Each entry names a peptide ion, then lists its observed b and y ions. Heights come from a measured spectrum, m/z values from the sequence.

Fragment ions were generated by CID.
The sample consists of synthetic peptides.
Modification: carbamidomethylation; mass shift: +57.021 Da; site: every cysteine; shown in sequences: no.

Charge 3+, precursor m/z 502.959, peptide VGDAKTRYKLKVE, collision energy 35
148.060 10 [y1]
272.124 7 [b3]
446.238 3 [b8^2]
488.308 10 [y4]
518.811 10 [y8^2]
566.827 7 [b10^2]
582.859 13 [y9^2]
616.403 3 [y5]
618.377 27 [y10^2]
630.875 27 [b11^2]
675.891 23 [y11^2]
680.409 23 [b12^2]
704.401 100 [y12^2]

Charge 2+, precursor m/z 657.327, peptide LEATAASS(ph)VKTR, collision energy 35
243.134 29 [b2]
276.167 27 [y2]
314.171 22 [b3]
379.184 3 [y6^2]
404.262 27 [y3]
415.219 16 [b4]
450.221 3 [y8^2]
486.256 17 [b5]
500.745 31 [y9^2]
503.330 17 [y4]
536.263 100 [y10^2]
557.293 40 [b6]
570.271 6 [b11^2]
600.785 77 [y11^2]
644.325 3 [b7]
757.360 35 [y6]
811.323 2 [b8]
828.398 28 [y7]
899.435 34 [y8]
910.392 3 [b9]
1000.482 10 [y9]
1038.487 12 [b10]
1071.519 16 [y10]
1139.534 8 [b11]

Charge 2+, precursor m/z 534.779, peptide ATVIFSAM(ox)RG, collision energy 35
173.092 2 [b2]
232.140 3 [y2]
272.160 13 [b3]
342.660 2 [y6^2]
379.176 12 [y3]
385.245 34 [b4]
399.202 3 [y7^2]
448.737 25 [y8^2]
450.213 20 [y4]
497.263 47 [b9^2]
499.260 5 [y9^2]
619.345 8 [b6]
684.313 100 [y6]
690.382 3 [b7]
797.397 42 [y7]
837.417 5 [b8]
896.466 11 [y8]

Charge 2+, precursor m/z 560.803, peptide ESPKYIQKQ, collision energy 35
217.082 3 [b2]
275.171 13 [y2]
403.230 15 [y3]
404.240 8 [y6^2]
423.721 5 [b7^2]
442.230 4 [b4]
452.766 100 [y7^2]
487.769 25 [b8^2]
496.282 40 [y8^2]
516.314 61 [y4]
605.293 3 [b5]
679.377 25 [y5]
718.377 8 [b6]
807.472 2 [y6]
846.436 9 [b7]
904.525 15 [y7]
974.531 32 [b8]

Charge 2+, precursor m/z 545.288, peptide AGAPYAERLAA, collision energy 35
430.277 3 [y4]
445.740 100 [y8^2]
460.219 2 [b5]
465.246 11 [b9^2]
481.259 12 [y9^2]
500.764 53 [b10^2]
509.769 1 [y10^2]
531.256 2 [b6]
559.320 5 [y5]
630.357 6 [y6]
660.299 2 [b7]
793.420 3 [y7]
816.400 2 [b8]
890.473 8 [y8]
929.484 5 [b9]

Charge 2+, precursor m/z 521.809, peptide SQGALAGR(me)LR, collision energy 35
175.119 61 [y1]
216.098 68 [b2]
273.119 70 [b3]
288.203 32 [y2]
293.693 15 [y5^2]
344.156 41 [b4]
350.235 21 [y6^2]
378.212 4 [b8^2]
385.753 32 [y7^2]
414.264 73 [y8^2]
434.754 7 [b9^2]
457.241 20 [b5]
458.320 11 [y3]
478.293 28 [y9^2]
515.341 39 [y4]
528.278 5 [b6]
585.299 3 [b7]
586.378 54 [y5]
699.462 35 [y6]
755.416 41 [b8]
770.500 9 [y7]
827.521 42 [y8]
868.500 100 [b9]

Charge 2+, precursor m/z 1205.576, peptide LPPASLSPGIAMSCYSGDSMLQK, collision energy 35
379.234 1 [b4]
388.255 1 [y3]
466.266 4 [b5]
519.296 1 [y4]
579.350 10 [b6]
606.328 14 [y5]
638.271 7 [y11^2]
666.382 20 [b7]
721.355 2 [y6]
763.435 1 [b8]
778.376 5 [y7]
820.456 4 [b9]
865.408 9 [y8]
872.889 7 [y16^2]
916.405 4 [y17^2]
933.540 21 [b10]
1004.578 9 [b11]
1028.472 6 [y9]
1100.508 28 [y21^2]
1135.618 10 [b12]
1149.034 71 [y22^2]
1188.502 8 [y10]
1222.650 1 [b13]
1275.534 18 [y11]
1382.681 3 [b14]
1406.575 17 [y12]
1477.612 36 [y13]
1545.744 4 [b15]
1590.696 4 [y14]
1632.776 3 [b16]
1647.718 7 [y15]
1744.770 100 [y16]
1804.824 14 [b18]
1831.802 40 [y17]
1944.886 4 [y18]

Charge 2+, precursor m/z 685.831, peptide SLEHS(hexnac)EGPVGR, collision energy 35
201.123 1 [b2]
232.140 19 [y2]
330.166 4 [b3]
331.209 3 [y3]
428.262 32 [y4]
452.722 2 [y7^2]
467.225 62 [b4]
472.204 1 [b7^2]
485.283 100 [y5]
520.730 4 [b8^2]
521.252 73 [y8^2]
570.264 11 [b9^2]
585.773 86 [y9^2]
598.775 19 [b10^2]
614.326 43 [y6]
642.315 42 [y10^2]
757.336 12 [b5]
886.379 18 [b6]
904.437 49 [y7]
943.400 5 [b7]
1040.453 1 [b8]
1041.496 14 [y8]
1139.521 25 [b9]
1170.539 11 [y9]
1196.543 5 [b10]

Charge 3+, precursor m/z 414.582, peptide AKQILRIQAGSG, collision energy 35
163.071 5 [y2]
200.139 5 [b2]
291.130 3 [y4]
355.737 10 [b6^2]
401.233 5 [y8^2]
476.309 20 [b8^2]
511.827 32 [b9^2]
532.273 2 [y6]
540.338 48 [b10^2]
554.366 8 [b5]
583.854 100 [b11^2]